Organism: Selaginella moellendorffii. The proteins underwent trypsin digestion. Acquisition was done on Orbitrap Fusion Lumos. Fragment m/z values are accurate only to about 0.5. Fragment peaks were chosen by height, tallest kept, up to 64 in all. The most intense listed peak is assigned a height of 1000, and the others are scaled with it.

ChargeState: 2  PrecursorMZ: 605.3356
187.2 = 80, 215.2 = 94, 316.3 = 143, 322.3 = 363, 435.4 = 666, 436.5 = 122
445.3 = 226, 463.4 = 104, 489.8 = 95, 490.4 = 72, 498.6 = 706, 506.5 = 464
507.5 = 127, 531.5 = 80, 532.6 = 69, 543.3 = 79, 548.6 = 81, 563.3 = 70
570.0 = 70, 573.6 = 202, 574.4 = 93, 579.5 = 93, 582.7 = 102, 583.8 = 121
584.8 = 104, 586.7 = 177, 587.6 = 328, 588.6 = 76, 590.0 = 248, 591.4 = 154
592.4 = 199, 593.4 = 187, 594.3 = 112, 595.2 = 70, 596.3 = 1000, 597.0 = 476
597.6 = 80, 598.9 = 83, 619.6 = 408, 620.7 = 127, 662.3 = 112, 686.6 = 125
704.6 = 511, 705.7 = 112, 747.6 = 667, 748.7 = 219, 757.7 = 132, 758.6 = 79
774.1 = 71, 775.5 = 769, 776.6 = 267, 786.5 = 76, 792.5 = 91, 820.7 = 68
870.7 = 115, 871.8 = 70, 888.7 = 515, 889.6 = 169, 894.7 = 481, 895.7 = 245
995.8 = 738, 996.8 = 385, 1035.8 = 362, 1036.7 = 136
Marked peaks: y2 (322.3), y3 (435.4), y4 (506.5), y5 (619.6), y6 (747.6), y7 (894.7), y8 (995.8), y8++ (498.6), b2 (215.2), b3 (316.3), b4 (463.4), b5 (591.4), b6 (704.6), b7 (775.5), b8 (888.7), b9 (1035.8), b6-H2O (686.6), b8-H2O (870.7), a2 (187.2), prec-H2O++ (596.3), y3 isotope (436.5), y4 isotope (507.5), y5 isotope (620.7), b6 isotope (705.7), y6 isotope (748.7), b7 isotope (776.6), b8 isotope (889.6), y7 isotope (895.7), y8 isotope (996.8), b9 isotope (1036.7)
Peptide candidates:
* DVTFQLALFR	99%
PTMs: none
Error: +1.1 ppm
Explained intensity: 71%
Bond coverage: 8 of 9
Source protein: Acyl-coenzyme A oxidase (SELMODRAFT_122536, D8SQF1)
Residues: 521-530
Precursor neutral mass: 1208.657 Da
Order not fixed by the main ion series: D1-V2